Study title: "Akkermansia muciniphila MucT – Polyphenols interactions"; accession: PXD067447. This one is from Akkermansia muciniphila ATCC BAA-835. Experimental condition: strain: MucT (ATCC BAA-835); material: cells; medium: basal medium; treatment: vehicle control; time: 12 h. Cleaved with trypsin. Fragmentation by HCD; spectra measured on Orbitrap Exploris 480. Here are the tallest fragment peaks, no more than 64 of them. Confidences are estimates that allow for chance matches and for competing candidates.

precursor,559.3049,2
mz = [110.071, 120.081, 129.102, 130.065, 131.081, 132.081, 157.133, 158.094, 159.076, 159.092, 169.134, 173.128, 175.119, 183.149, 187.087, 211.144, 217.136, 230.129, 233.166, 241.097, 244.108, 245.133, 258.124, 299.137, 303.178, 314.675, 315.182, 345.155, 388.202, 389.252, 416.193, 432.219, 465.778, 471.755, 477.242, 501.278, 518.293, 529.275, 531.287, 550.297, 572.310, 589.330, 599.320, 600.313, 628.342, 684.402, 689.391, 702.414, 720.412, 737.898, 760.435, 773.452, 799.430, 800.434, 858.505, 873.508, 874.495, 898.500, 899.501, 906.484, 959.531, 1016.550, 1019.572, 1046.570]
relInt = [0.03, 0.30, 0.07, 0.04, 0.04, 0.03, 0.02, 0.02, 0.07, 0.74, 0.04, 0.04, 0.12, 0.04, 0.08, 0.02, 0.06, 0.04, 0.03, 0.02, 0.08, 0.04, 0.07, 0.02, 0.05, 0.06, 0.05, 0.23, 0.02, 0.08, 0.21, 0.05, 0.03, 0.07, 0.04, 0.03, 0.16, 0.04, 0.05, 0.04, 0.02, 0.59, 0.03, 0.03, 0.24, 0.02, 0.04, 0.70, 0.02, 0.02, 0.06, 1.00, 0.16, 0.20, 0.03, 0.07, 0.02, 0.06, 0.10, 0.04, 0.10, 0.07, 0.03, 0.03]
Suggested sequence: TGWALAETIR
Assignment confidence: almost certain
Mods: none
Elemental formula: C50H80N14O15
Theoretical neutral mass: 1116.5928 Da
Mass error: +2.2 ppm
Matched intensity: 66%
Bond coverage: 8 of 9
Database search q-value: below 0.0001
Organism: Akkermansia muciniphila
Precursor neutral mass: 1116.595 Da
Matched peaks: [(773.452, "y7"), (159.092, "immonium W"), (702.414, "y6"), (589.330, "y5"), (345.155, "b3"), (416.193, "b4"), (518.293, "y4"), (175.119, "y1"), (959.531, "y8"), (244.108, "int. GW"), (389.252, "y3"), (471.755, "y8-NH3^2"), (1016.550, "y9"), (258.124, "int. WA"), (159.076, "b2"), (230.129, "int. WA-CO"), (131.081, "a2"), (529.275, "b5"), (550.297, "p-H2O^2"), (501.278, "a5"), (600.313, "b6"), (158.094, "y1-NH3"), (572.310, "y5-NH3"), (684.402, "y6-H2O")]
Probably co-isolated: TVDRVLDVFPVEQR, charge 3, m/z 558.31; its peaks: y2 303.178, y3 432.219, y4 531.287, y5 628.342, b7 799.430, b8 898.500